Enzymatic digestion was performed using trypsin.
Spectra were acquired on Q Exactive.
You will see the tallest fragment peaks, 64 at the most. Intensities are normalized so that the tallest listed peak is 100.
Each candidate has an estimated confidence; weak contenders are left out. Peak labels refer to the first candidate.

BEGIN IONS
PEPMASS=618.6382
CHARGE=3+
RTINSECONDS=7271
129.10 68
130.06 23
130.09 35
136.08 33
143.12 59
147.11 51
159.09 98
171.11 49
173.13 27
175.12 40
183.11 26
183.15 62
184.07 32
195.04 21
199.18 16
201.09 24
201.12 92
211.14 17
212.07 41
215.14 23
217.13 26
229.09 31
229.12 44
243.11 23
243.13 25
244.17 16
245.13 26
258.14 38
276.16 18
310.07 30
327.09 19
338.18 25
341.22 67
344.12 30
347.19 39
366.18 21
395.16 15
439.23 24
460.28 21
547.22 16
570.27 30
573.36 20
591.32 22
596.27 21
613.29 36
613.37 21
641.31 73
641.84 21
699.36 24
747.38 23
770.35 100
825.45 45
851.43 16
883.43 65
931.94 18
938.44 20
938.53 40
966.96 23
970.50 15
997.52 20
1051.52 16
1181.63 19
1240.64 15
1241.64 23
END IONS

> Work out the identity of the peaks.
147.11 -> y1 +K; 276.16 -> y2 +E; 347.19 -> y3 +A; 460.28 -> y4 +I; 573.36 -> y5 +L; 825.45 -> y7 +DH; 938.53 -> y8 +L; 1181.63 -> y10 +GW; 591.32 -> y10++; 641.84 -> y11++ +T; 699.36 -> y12++ +D; 229.09 -> b2 +NN; 344.12 -> b3 +D; 129.10 -> y1-H2O; 130.09 -> y1-NH3; 258.14 -> y2-H2O; 747.38 -> y13-NH3++; 212.07 -> b2-NH3; 327.09 -> b3-NH3; 366.18 -> internal LDH; 159.09 -> immonium W

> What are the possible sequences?
NNDIDTGWLDHLIAEK, 99%

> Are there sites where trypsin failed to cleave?
Zero.